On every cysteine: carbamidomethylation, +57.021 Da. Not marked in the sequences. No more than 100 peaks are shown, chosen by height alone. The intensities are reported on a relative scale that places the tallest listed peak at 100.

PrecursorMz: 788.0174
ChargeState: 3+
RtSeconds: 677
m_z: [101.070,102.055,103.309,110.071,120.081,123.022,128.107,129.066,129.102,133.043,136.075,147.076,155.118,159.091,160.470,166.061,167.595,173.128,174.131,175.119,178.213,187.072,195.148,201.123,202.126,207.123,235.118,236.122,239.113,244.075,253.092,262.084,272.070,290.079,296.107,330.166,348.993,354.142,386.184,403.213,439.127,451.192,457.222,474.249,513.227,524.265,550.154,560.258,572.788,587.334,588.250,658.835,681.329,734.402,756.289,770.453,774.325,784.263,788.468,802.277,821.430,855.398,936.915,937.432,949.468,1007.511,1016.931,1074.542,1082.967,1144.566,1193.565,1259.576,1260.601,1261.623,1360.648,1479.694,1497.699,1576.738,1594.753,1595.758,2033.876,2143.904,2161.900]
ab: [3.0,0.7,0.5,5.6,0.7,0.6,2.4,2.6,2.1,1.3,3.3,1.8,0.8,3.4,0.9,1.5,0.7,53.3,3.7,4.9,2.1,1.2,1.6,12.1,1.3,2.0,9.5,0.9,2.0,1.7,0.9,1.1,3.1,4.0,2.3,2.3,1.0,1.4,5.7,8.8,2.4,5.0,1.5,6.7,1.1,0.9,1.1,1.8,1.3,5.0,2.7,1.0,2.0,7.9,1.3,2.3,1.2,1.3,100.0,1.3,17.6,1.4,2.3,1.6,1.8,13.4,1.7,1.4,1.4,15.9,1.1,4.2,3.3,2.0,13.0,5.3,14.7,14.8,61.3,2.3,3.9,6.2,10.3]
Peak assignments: 175.119: y1 +R, 403.213: y3 +PM, 474.249: y4 +A, 587.334: y5 +L, 734.402: y6 +F, 821.430: y7 +S, 1007.511: y8 +W, 1144.566: y9 +H, 572.788: y9++, 1360.648: y11 +TD, 1497.699: y12 +H, 1594.753: y13 +P, 855.398: y14++ +D, 936.915: y15++ +Y, 1016.931: y16++ +C, 2161.900: y17 +E, 201.123: b2 +TV, 330.166: b3 +E, 386.184: y3-NH3, 457.222: y4-NH3, 1479.694: y12-H2O, 1576.738: y13-H2O, 2143.904: y17-H2O, 173.128: a2, 207.123: int(PH-CO), 235.118: int(PH), 239.113: int(HT), 253.092: int(DH), 262.084: int(EC-CO), 272.070: int(EC-H2O), 290.079: int(EC), 354.142: int(HTD), 439.127: int(CYD), 451.192: int(DPHT), 588.250: int(PHTDH), 774.325: int(PHTDHW), 102.055: imm(E), 110.071: imm(H), 120.081: imm(F), 133.043: imm(C(cam)), 136.075: imm(Y), 159.091: imm(W), 174.131: a2 iso1, 202.126: b2 iso1, 236.122: int(PH) iso1, 1595.758: y13 iso1
Leading candidate: TVECYDPHTDHWSFLAPMR
Reliability: 0.99
Modified residues: only the fixed ones; Formula: C105H148N28O31S2; Calculated monoisotopic mass: 2361.0307 Da; Precursor mass error: -0.1 ppm; Share of listed intensity explained: 68%; Bonds covered: 15 of 18; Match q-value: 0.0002; Observed mass: 2361.030 Da; Order not fixed by the main ion series: T1-V2, T9-D10, P17-M18

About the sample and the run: The digestion used trypsin. Tandem mass spectra were obtained on Orbitrap Fusion Lumos.